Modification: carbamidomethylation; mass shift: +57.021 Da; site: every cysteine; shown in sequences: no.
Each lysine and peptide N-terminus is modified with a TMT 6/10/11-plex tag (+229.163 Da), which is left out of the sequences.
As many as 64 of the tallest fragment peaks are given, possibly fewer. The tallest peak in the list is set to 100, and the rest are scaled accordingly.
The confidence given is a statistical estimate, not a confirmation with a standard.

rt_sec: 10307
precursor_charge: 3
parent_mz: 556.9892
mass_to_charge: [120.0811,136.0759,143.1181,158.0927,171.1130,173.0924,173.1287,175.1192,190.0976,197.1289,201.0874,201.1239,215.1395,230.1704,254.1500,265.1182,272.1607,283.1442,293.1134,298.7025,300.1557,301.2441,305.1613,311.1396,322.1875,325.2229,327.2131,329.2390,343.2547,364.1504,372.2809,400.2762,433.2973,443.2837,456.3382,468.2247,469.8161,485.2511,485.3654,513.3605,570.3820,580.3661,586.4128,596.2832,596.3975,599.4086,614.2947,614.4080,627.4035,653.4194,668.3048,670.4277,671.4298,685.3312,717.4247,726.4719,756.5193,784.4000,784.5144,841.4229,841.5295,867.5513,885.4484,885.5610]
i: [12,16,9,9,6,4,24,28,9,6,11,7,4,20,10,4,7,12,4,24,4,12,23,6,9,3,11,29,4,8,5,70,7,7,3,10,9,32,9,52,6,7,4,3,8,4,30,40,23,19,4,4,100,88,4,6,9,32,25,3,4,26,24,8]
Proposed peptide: VALTGLTVAEYFR
How sure: almost certain, 99%
Modified residues: only the fixed ones
Elemental formula: C75[13C]4H126N17[15N]O21
Share of listed intensity explained: 87%
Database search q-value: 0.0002
From protein: ATP synthase F(1) complex subunit beta, mitochondrial (ATP5F1B, P06576)
Position in protein: 282-294
Assignments:
y(1) 175.12
y(2) 322.19
y(3) 485.25
y(4) 614.29
y(5) 685.33
y(6) 784.40
y(7) 885.45
b(1) 329.24
b(2) 400.28
b(3) 513.36
b(4) 614.41
b(5) 671.43
b(6) 784.51
b(7) 885.56
y(1)-NH3 158.09
y(2)-NH3 305.16
y(3)-NH3 468.22
y(4)-H2O 596.28
y(5)-NH3 668.30
b(4)-H2O 596.40
b(5)-H2O 653.42
b(7)-H2O 867.55
a(1) 301.24
a(2) 372.28
a(3) 485.37
a(4) 586.41
a(6) 756.52
GL-CO internal 143.12
GL internal 171.11
AE-CO internal 173.09
TV-CO internal 173.13
LT-H2O internal 197.13
AE internal 201.09
TV internal 201.12
LT internal 215.14
LTG-H2O internal 254.15
EY-CO internal 265.12
LTG internal 272.16
YF-CO internal 283.14
EY internal 293.11
VAE internal 300.16
YF internal 311.14
AEY internal 364.15
imm F 120.08
imm Y 136.08
tag ion 230.17

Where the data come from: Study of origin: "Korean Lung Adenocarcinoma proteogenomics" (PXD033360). Sample: Homo sapiens. The sample was digested using trypsin. Instrument: Q Exactive, HCD.